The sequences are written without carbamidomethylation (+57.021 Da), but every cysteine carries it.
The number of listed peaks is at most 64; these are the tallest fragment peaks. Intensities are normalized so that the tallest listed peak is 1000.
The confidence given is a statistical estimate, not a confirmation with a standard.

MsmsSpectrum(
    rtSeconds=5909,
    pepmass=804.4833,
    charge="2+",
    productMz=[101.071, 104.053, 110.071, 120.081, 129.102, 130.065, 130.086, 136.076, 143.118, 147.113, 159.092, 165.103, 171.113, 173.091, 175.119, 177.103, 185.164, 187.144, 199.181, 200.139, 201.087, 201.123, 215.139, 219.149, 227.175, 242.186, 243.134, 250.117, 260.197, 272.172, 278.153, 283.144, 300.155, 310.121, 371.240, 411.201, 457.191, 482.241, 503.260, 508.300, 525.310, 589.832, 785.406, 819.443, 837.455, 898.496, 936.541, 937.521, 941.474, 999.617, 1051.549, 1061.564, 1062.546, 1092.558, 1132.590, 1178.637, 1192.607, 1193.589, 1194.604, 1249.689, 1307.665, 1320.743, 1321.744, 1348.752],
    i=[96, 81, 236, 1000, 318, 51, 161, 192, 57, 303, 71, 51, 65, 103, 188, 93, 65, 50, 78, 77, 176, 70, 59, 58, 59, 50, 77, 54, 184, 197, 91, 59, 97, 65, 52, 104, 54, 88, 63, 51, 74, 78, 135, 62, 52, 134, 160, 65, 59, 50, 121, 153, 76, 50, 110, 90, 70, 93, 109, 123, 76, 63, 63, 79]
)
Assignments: 147.113 (y1 +K), 260.197 (y2 +L), 837.455 (b7), 936.541 (b8 +V), 525.310 (b9^2+ +L), 1178.637 (b10 +E), 589.832 (b10^2+), 1249.689 (b11 +A), 1348.752 (b12 +V), 129.102 (y1-H2O), 130.086 (y1-NH3), 242.186 (y2-H2O), 819.443 (b7-H2O), 300.155 (int(EAV)), 120.081 (imm F), 136.076 (imm Y)
Suggested sequence: RVLYAFSVLEAVLK
Estimated confidence: 99%
Other possibilities: none
Mods: none
Formula: C77H126N18O19
Calculated mass: 1606.9447 Da
Precursor mass error: +4.6 ppm
Explained intensity: 42%
Bonds covered: 7 of 13
Protein match: Protein DOP1B (DOP1B, Q9Y3R5)
Measured neutral mass: 1606.952 Da
Order taken from the database: R1-S7

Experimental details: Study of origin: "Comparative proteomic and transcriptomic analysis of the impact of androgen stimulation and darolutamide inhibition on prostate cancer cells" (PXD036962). Organism of origin: Homo sapiens. Sample details: strain: VCaP; material: prostate cancer cell line. Digestion enzyme: trypsin. Acquisition details: instrument Q Exactive Plus, fragmentation HCD.